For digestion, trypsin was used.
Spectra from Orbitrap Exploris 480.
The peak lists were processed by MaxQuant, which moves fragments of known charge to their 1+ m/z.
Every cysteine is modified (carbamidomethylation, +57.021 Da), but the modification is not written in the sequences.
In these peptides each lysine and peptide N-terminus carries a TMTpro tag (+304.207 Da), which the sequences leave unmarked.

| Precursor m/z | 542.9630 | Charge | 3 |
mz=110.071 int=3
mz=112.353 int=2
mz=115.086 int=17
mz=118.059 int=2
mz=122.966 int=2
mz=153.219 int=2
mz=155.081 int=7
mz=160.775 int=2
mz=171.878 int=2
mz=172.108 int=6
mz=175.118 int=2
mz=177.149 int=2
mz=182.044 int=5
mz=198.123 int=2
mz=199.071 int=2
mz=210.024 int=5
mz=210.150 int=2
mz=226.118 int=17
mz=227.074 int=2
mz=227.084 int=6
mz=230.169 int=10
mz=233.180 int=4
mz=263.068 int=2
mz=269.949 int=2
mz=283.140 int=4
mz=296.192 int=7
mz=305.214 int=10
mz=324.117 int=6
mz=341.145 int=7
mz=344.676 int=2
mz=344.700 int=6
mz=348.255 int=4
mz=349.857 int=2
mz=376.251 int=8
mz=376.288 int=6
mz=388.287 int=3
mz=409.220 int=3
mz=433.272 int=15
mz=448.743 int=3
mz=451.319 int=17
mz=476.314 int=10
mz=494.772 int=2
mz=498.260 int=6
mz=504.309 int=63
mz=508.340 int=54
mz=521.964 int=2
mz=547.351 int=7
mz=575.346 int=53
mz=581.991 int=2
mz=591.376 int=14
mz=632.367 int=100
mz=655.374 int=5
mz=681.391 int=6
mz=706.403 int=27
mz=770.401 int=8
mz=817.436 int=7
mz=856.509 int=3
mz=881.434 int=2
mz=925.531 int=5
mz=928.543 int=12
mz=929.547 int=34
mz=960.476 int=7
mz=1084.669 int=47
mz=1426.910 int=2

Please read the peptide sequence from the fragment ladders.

In neutral form, the 3+ precursor at m/z 542.9630 has a mass of 1625.867 Da.

y fragments, read from the C-terminus, starting with one water and one proton (19.018):
y1 451.319: +432.301 = K(+304.21)
y2 508.340: +57.021 = G
y3 655.374: +147.034 = M(+15.99)
y4 770.401: +115.027 = D
Last y ion to MH+: 856.47 = residues not identified by this step

b ladder as read from the N-terminus, with a proton (1.007) as the base:
b1 376.251: +375.244 = A with the terminal +304.21
b2 433.272: +57.021 = G
b3 504.309: +71.037 = A
b4 575.346: +71.037 = A
b5 632.367: +57.021 = G

Given the precursor mass, the b ion at 632.367 and the y ion at 770.401 break bonds that are 225.11 apart: a gap, perhaps P + Q

What the steps support is AGAAG<225.11>DM[Oxidation]GK; they leave the rest open.

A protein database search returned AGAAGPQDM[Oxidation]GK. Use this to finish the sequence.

225.11: PQ, 225.111 by calculation
Its calculated mass is 1625.869 Da, and the precursor gives 1625.867.

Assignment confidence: high
Annotated peaks:
155.08 → GP internal
198.12 → PQ-CO internal
226.12 → PQ internal
263.07 → DM[Oxidation] internal
283.14 → GPQ internal
305.21 → tag ion
341.15 → PQD internal
348.26 → a1
376.25 → b1
433.27 → b2
451.32 → y1
476.31 → a3
498.26 → y6 2+
504.31 → b3
508.34 → y2
547.35 → a4
575.35 → b4
591.38 → y3-CH4SO
632.37 → b5
655.37 → y3
706.40 → y4-CH4SO
770.40 → y4
881.43 → y5-NH3